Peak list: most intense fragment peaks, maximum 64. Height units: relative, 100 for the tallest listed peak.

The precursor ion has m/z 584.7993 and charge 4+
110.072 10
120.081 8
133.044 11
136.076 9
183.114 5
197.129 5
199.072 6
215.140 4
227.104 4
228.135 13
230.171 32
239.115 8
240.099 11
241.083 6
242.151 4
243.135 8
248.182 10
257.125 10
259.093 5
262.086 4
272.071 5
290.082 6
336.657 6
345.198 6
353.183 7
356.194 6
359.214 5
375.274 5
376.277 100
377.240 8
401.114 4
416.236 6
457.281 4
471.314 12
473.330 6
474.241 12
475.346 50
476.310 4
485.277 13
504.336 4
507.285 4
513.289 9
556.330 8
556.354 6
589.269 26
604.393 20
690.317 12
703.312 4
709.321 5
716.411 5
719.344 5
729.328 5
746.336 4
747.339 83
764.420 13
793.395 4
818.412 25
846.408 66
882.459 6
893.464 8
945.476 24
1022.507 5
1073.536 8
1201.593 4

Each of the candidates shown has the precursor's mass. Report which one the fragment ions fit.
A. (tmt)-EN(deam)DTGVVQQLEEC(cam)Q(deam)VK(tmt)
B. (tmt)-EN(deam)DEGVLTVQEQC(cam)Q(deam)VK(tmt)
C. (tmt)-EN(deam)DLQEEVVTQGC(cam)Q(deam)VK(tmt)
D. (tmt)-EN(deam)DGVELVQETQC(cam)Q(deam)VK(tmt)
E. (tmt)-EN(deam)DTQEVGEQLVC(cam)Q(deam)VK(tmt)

A
Matched b and y ions: 15 for A, 7 for B, 7 for C, 7 for D and 8 for E.

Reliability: firm
Fragment assignments: 376.28 -> y1+, 475.35 -> y2+, 604.39 -> y3+, 764.42 -> y4+, 893.46 -> y5+, 1022.51 -> y6+, 359.21 -> b1+, 474.24 -> b2+, 589.27 -> b3+, 690.32 -> b4+, 747.34 -> b5+, 846.41 -> b6+, 945.48 -> b7+, 1073.54 -> b8+, 1201.59 -> b9+, 729.33 -> b5-H2O+, 719.34 -> a5+, 818.41 -> a6+, 215.14 -> internal LE-CO, 228.14 -> internal VQ, 241.08 -> internal EE-H2O, 242.15 -> internal QL, 243.14 -> internal LE, 257.13 -> internal QQ, 259.09 -> internal EE, 262.09 -> internal EC(cam)-CO, 272.07 -> internal EC(cam)-H2O, 290.08 -> internal EC(cam), 356.19 -> internal VQQ, 133.04 -> imm(C(cam)), 230.17 -> cleaved tag